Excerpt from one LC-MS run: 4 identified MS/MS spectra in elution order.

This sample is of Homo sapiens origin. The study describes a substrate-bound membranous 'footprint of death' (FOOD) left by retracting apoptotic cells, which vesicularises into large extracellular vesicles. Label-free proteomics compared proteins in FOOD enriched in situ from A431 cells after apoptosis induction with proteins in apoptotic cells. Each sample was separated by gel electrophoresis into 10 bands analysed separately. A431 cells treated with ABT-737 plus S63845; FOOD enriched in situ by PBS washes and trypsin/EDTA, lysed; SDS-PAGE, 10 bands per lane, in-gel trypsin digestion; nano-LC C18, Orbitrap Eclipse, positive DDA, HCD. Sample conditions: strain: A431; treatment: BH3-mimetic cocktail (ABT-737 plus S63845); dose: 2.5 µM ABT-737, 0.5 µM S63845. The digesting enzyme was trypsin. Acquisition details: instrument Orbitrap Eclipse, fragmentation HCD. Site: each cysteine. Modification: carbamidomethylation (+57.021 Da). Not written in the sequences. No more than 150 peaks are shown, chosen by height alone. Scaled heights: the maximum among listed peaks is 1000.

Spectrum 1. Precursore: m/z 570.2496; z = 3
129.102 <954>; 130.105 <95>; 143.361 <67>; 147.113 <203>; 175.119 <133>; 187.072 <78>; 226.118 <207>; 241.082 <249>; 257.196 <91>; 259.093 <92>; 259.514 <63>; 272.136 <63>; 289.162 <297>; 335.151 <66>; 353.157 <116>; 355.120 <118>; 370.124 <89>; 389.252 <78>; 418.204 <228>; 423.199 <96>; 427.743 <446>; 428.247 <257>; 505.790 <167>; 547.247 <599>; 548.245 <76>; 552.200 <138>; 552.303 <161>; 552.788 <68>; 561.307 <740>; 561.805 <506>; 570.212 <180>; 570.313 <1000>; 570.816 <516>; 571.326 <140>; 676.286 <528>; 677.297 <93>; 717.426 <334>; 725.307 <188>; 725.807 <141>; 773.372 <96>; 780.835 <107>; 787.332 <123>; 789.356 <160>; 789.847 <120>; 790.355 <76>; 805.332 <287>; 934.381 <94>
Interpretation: MKKEEEEEEEENR
Conf.: 0.99
Interpreted peaks:
175.119 → y1
272.136 → y2-NH3
289.162 → y2
418.204 → y3
547.247 → y4
548.245 → y4 M+1
676.286 → y5
725.307 → y11++
725.807 → y11++ M+1
780.835 → y12-NH3++
787.332 → y6-H2O
789.356 → y12++
805.332 → y6
934.381 → y7

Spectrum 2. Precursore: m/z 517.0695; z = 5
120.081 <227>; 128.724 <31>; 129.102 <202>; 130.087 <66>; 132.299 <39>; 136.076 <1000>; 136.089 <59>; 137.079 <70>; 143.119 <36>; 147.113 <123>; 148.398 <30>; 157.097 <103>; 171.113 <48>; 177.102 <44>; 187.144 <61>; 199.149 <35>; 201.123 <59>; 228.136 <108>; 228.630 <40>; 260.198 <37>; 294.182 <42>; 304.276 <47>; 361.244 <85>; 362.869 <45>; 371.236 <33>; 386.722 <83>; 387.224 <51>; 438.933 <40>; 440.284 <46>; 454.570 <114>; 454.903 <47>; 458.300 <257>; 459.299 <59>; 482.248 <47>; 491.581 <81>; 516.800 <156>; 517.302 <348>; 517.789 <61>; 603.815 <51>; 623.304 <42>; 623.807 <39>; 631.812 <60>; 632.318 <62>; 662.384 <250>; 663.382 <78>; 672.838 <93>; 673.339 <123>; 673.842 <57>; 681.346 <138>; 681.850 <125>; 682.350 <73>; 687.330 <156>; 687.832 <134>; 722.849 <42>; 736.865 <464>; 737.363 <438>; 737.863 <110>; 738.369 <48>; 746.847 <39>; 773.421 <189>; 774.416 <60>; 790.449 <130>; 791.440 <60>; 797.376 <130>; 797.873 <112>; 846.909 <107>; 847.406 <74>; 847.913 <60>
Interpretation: VGAVDADKHHSLGGQYGVQGFPTIK
Conf.: 0.90
Interpreted peaks:
120.081 → imm F
129.102 → a2
130.087 → y1-NH3
136.076 → imm Y
137.079 → imm Y M+1
143.119 → int. AV-CO
147.113 → y1
157.097 → b2
171.113 → int. AV
201.123 → int. SL
228.136 → b3
260.198 → y2
294.182 → y5-H2O++
361.244 → y3
386.722 → y7-H2O++
387.224 → y7-H2O++ M+1
440.284 → y4-H2O
458.300 → y4
459.299 → y4 M+1
491.581 → b15+++
662.384 → y6
663.382 → y6 M+1
672.838 → b14++
673.339 → b14++ M+1
673.842 → b14++ M+2
736.865 → b15++
737.363 → b15++ M+1
737.863 → b15++ M+2
738.369 → b15++ M+3
773.421 → y7-NH3
790.449 → y7
846.909 → b17++
847.406 → b17++ M+1
847.913 → b17++ M+2

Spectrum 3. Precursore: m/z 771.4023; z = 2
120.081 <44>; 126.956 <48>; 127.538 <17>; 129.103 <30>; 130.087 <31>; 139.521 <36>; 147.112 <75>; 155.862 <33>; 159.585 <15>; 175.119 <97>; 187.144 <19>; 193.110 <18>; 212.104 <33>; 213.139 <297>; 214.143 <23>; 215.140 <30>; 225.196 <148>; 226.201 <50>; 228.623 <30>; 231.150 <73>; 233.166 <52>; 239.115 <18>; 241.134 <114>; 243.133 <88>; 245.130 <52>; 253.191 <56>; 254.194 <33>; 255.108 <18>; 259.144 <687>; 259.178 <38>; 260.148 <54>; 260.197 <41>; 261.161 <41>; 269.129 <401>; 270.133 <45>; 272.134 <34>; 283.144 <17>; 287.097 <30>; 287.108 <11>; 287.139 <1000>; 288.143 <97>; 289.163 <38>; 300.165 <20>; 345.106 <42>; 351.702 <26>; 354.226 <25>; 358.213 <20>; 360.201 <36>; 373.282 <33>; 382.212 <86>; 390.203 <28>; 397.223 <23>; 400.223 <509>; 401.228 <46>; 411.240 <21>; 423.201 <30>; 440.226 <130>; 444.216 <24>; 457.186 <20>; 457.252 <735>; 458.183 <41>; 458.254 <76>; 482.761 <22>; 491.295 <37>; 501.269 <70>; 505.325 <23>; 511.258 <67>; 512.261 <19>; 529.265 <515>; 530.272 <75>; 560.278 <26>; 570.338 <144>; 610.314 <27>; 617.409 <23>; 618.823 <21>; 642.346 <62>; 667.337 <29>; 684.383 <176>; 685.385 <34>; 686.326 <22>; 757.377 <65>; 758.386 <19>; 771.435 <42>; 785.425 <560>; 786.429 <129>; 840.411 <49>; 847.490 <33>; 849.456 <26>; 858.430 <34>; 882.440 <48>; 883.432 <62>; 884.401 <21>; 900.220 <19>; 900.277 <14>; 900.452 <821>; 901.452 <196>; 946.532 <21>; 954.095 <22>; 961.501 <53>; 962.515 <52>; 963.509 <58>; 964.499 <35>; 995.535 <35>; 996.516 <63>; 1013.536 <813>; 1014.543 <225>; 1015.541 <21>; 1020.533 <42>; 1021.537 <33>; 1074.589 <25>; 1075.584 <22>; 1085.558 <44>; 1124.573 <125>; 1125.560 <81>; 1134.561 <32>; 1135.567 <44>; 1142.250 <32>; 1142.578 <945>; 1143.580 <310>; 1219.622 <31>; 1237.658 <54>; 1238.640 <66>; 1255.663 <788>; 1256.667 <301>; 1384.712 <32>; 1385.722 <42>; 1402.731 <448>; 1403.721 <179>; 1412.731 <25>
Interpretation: (+42.01)-PFLELDTNLPANR
Conf.: 0.99
Interpreted peaks:
120.081 → imm F
175.119 → y1
215.140 → int. LE-CO
233.166 → int. FL-CO
243.133 → int. LE
259.144 → a2
260.148 → a2 M+1
261.161 → int. FL
269.129 → b2-H2O
270.133 → b2-H2O M+1
272.134 → y2-NH3
287.139 → b2
288.143 → b2 M+1
289.163 → y2
360.201 → y3
382.212 → b3-H2O
390.203 → int. FLE
400.223 → b3
401.228 → b3 M+1
440.226 → y4-NH3
457.252 → y4
458.254 → y4 M+1
501.269 → a4
511.258 → b4-H2O
512.261 → b4-H2O M+1
529.265 → b4
530.272 → b4 M+1
570.338 → y5
642.346 → b5
684.383 → y6
685.385 → y6 M+1
757.377 → b6
758.386 → b6 M+1
785.425 → y7
786.429 → y7 M+1
840.411 → b7-H2O
858.430 → b7
882.440 → y8-H2O
883.432 → y8-NH3
900.452 → y8
901.452 → y8 M+1
995.535 → y9-H2O
996.516 → y9-NH3
1013.536 → y9
1014.543 → y9 M+1
1015.541 → y9 M+2
1085.558 → b9
1124.573 → y10-H2O
1125.560 → y10-NH3
1142.578 → y10
1143.580 → y10 M+1
1237.658 → y11-H2O
1238.640 → y11-NH3
1255.663 → y11
1256.667 → y11 M+1
1384.712 → y12-H2O
1385.722 → y12-H2O M+1
1402.731 → y12

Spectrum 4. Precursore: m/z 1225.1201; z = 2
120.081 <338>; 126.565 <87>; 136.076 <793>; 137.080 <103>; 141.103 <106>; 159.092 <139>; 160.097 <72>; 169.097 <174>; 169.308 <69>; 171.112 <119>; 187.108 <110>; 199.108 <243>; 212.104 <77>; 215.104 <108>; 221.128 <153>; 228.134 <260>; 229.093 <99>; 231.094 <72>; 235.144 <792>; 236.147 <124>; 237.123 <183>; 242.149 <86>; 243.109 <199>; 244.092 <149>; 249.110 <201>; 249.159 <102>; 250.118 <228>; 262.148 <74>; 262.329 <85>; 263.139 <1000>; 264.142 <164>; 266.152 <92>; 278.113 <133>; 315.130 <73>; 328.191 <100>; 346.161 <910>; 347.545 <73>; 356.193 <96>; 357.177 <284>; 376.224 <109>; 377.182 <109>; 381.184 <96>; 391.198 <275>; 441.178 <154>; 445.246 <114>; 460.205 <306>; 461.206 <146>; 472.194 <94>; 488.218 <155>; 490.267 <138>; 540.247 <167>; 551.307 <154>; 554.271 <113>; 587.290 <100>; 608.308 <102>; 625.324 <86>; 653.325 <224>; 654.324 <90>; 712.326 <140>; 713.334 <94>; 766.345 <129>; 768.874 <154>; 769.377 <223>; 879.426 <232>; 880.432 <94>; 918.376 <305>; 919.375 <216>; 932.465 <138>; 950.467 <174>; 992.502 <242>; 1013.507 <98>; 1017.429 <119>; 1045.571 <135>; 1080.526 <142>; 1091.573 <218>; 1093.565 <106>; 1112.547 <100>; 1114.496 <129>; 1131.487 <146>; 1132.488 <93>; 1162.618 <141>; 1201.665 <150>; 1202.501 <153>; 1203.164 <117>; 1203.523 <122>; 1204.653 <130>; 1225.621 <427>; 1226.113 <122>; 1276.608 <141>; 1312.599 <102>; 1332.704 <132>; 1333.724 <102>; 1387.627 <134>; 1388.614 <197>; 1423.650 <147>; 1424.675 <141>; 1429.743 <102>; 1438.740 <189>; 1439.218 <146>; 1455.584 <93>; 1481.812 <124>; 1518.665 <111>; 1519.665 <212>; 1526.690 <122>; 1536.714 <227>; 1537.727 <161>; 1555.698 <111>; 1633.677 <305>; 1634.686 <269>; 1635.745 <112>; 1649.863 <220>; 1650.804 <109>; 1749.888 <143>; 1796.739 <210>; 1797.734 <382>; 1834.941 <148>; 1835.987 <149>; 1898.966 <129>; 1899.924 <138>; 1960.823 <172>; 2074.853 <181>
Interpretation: NEIMVAPDKDYFLIVIQNPTE
Conf.: 0.99
Interpreted peaks:
120.081 → imm F
136.076 → imm Y
137.080 → imm Y M+1
231.094 → y2-H2O
244.092 → b2
249.110 → y2
346.161 → y3
356.193 → int. IQN
357.177 → b3
460.205 → y4
461.206 → y4 M+1
488.218 → b4
587.290 → b5
712.326 → b12++
766.345 → int. PDKDYF
768.874 → b13++
769.377 → b13++ M+1
1276.608 → b11
1423.650 → b12
1536.714 → b13
1537.727 → b13 M+1